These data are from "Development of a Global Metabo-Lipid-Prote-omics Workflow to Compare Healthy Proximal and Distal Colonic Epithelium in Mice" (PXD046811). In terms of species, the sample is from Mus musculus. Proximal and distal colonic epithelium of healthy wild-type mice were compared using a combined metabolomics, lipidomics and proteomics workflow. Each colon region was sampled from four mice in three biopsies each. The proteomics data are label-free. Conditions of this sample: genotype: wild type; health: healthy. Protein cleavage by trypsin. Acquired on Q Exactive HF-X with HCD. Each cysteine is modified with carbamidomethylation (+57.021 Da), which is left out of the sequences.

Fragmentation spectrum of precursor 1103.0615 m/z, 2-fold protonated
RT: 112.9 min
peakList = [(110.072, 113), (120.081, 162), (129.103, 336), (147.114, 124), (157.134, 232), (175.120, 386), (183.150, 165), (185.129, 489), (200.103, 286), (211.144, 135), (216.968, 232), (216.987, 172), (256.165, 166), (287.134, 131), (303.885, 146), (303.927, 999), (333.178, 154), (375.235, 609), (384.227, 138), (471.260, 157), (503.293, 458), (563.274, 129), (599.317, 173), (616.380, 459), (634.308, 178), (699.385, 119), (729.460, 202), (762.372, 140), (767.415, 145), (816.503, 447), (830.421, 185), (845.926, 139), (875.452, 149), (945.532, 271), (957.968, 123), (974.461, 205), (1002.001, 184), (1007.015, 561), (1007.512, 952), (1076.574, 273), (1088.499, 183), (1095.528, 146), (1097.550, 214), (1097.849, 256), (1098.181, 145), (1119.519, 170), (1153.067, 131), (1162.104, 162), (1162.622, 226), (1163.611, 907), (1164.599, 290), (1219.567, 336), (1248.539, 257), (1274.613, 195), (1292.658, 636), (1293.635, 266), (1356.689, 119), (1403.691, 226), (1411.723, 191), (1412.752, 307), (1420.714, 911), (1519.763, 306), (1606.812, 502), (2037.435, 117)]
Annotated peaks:
157.134: a2+
175.120: y1+
185.129: b2+
200.103: internal AQ
256.165: b3+
287.134: internal AQS
375.235: y3+
384.227: b4+
471.260: b5+
503.293: y4+
599.317: b6+
616.380: y5+
729.460: y6+
767.415: b8-H2O+
816.503: y7+
945.532: y8+
1002.001: y18-H2O++
1076.574: y9+
1163.611: y10+
1292.658: y11+
1403.691: y12-NH3+
1420.714: y12+
1519.763: y13+
1606.812: y14+
Candidate: AIAQSQSVQESMESLLQSIR
Est. probability: 99%
Monoisotopic mass: 2204.1107 Da; Precursor mass error: -1.0 ppm; Explained intensity: 48%; Cleavages seen: 17 of 19; Organism: Mus musculus
Looks chimeric with: RALETQMEEMKTQLEELEDELQATEDAK, 3+, precursor 1103.52. Ions: y1+ 147.114, y3+ 333.178, y6+ 634.308, b6+ 699.385, b7+ 830.421, y8+ 875.452, b9+ 1088.499, y10+ 1119.519